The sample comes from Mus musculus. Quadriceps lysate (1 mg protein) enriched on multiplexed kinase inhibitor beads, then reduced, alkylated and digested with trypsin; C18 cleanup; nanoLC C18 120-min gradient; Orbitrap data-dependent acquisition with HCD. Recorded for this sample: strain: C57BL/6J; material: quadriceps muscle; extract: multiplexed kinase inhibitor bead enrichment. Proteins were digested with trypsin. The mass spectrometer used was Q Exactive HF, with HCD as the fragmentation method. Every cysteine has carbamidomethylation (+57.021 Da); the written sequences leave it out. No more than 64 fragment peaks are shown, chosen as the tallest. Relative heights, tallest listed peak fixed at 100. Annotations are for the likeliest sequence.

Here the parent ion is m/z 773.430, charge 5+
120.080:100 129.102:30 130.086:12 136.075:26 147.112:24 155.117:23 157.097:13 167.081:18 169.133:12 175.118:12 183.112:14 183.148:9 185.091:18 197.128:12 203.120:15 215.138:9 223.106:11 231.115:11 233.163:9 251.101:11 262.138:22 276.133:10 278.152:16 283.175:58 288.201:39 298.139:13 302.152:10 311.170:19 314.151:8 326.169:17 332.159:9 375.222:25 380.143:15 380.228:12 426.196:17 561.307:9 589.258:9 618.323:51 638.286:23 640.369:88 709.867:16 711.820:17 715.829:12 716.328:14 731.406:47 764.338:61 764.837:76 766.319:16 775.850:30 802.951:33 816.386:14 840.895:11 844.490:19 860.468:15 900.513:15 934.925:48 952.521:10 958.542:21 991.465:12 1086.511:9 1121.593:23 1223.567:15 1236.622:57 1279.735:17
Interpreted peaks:
m/z 175.118: y1
m/z 900.513: y8
m/z 1279.735: y12
m/z 640.369: y12++
m/z 802.951: y15++
m/z 860.468: y16++
m/z 952.521: y18++
m/z 231.115: b2
m/z 302.152: b3
m/z 203.120: a2
Candidates:
1. VMAINLAGVGKPSLPSEPVVALDPIDPPGKPEVISVTR (toss-up, 60%)